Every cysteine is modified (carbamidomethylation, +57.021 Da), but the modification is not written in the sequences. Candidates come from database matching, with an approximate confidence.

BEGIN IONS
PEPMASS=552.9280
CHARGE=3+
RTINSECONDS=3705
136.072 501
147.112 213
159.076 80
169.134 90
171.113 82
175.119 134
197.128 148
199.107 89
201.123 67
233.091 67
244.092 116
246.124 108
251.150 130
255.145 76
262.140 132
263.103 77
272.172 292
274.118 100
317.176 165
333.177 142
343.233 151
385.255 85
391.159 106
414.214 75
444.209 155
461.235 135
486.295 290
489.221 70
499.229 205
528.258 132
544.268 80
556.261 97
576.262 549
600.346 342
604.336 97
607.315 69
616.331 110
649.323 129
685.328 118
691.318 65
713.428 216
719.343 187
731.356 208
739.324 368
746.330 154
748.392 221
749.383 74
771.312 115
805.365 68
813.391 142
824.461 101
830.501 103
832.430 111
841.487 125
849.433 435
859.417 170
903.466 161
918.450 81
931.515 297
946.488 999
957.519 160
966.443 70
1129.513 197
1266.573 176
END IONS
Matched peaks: 147.112 -> y1 +K, 262.140 -> y2 +D, 333.177 -> y3 +A, 461.235 -> y4 +Q, 576.262 -> y5 +D, 739.324 -> y6 +Y, 966.443 -> y8 +NL, 1129.513 -> y9 +Y, 1266.573 -> y10 +H, 528.258 -> b4, 691.318 -> b5 +Y, 805.365 -> b6 +N, 918.450 -> b7 +L, 444.209 -> y4-NH3, 556.261 -> y9-H2O++, 414.214 -> internal YLH
Leading candidate: NYLHYNLYDQADK
Match confidence: 0.99
Modified residues: none | Mass error: +2.5 ppm | Intensity explained: 25% | Backbone bonds with an ion: 10 of 12 | Protein: Probable 26S proteasome non-ATPase regulatory subunit 3 (g.23087, A0A1B6FCJ6)

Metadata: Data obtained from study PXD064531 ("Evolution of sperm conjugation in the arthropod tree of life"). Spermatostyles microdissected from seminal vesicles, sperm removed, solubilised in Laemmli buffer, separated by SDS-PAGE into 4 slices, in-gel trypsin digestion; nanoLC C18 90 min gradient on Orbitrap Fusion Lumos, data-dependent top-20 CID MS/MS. Proteolysis: trypsin. Measurements were performed with Orbitrap Fusion Lumos as the instrument.